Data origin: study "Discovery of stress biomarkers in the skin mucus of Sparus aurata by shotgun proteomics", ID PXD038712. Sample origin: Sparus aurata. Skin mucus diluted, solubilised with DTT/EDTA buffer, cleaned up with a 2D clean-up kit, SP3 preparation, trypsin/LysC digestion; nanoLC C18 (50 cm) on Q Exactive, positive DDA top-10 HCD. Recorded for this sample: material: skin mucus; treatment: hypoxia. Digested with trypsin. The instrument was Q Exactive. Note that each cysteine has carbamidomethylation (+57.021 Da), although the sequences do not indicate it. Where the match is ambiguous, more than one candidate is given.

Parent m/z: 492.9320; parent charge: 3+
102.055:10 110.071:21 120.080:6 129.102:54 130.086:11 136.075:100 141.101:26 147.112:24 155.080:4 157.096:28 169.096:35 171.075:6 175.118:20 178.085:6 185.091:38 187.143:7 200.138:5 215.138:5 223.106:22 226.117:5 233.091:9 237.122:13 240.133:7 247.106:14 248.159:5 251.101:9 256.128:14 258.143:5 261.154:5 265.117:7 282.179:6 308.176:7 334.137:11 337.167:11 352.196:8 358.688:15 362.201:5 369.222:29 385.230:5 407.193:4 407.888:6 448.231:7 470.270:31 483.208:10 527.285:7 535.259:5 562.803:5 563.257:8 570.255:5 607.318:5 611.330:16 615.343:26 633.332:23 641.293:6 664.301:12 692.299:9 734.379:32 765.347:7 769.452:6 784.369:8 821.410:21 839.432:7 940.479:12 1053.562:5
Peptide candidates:
* SPAPAITSHPGVTNK, probability 0.99
Molecular formula: C64H105N19O21; Intensity explained: 35%; Cleavages seen: 10 of 14; Protein's organism: Sparus aurata; Neutral mass: 1475.774 Da; Order taken from the database: S1-P2, S8-H9, P10-V12
Matched peaks:
H immonium 110.07
y1-H2O 129.10
y1-NH3 130.09
y1 147.11
a2 157.10
b2 185.09
APA internal 240.13
b3 256.13
GVT internal 258.14
y2 261.15
PAI internal 282.18
y6²⁺ 308.18
y3 362.20
y12³⁺ 407.89
y10²⁺ 527.29
y11²⁺ 562.80
PAITSH internal 607.32
y12²⁺ 611.33
y6 615.34
y8 839.43
y9 940.48
y10 1053.56